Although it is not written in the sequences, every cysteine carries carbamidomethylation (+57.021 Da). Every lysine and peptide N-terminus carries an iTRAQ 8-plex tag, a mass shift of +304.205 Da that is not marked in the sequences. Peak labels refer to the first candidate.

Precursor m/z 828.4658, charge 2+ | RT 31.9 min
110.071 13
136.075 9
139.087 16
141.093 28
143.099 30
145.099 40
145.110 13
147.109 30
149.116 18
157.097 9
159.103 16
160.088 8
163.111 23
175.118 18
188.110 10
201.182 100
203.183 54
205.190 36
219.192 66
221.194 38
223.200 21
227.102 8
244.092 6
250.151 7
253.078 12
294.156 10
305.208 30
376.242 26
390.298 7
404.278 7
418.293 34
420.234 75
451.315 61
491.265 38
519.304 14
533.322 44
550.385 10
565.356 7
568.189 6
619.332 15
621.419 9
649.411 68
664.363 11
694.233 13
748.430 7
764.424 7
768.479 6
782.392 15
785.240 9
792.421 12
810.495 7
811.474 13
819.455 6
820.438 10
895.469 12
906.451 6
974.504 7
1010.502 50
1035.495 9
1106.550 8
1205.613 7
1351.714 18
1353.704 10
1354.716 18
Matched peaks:
451.32  y1
533.32  b2
418.29  b1
792.42  b4
664.36  b3
550.39  y2
1035.50  b6
621.42  y3
1106.55  b7
764.42  a4
390.30  a1
1205.61  b8
906.45  b5
819.46  prec-H2O++
First choice: LDMQNEAVK
ID confidence: 0.99
Modified residues: only the fixed ones
Elemental formula: C57[13C]14H122N18[15N]2O22S
Theoretical neutral mass: 1654.9174 Da
Species: Penaeus vannamei
Residues whose order the peaks leave open: none

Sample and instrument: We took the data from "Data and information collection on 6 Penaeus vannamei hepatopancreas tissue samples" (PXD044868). Organism(s): Penaeus vannamei. Conditions of this sample: material: hepatopancreas; treatment: white spot syndrome virus infection; time: 12 h post infection. Digestion of the proteins employed trypsin. Analysis was carried out on Q Exactive HF.